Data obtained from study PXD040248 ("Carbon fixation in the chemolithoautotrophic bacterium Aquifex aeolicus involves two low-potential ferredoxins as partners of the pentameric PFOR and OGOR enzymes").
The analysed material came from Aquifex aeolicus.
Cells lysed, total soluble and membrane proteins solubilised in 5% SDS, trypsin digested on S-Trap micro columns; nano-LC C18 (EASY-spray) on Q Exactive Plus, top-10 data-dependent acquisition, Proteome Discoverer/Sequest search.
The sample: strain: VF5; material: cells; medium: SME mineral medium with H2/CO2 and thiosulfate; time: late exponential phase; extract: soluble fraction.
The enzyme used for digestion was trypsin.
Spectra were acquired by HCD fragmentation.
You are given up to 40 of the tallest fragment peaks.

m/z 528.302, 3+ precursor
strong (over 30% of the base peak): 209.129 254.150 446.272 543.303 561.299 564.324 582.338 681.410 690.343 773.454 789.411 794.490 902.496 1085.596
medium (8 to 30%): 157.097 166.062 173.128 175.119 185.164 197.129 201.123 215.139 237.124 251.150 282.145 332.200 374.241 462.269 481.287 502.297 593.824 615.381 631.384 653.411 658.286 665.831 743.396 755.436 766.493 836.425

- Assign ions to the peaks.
  int. TV-28 at 173.128, y1 at 175.119, int. PV at 197.129, int. TV at 201.123, int. TL at 215.139, int. GPV at 254.150, b7-18(2+) at 332.200, y4 at 446.272, b5 at 481.287, y5 at 561.299, b6-18 at 564.324, b6 at 582.338, a7 at 653.411, b7 at 681.410, y6 at 690.343, a8 at 766.493, y7 at 789.411, b8 at 794.490, y8 at 902.496

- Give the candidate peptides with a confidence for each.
  RGPVATVIVEDGTLR - 99%

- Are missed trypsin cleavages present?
  It contains 1, located after R1.

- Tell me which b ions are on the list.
  b5, b6, b7 and b8.

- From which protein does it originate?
  Translation initiation factor IF-2 (infB, O67825), residues 496 to 510.

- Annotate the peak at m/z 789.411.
  That's y7 at m/z 789.411, in other words the last 7 residues (VEDGTLR), charge 1+.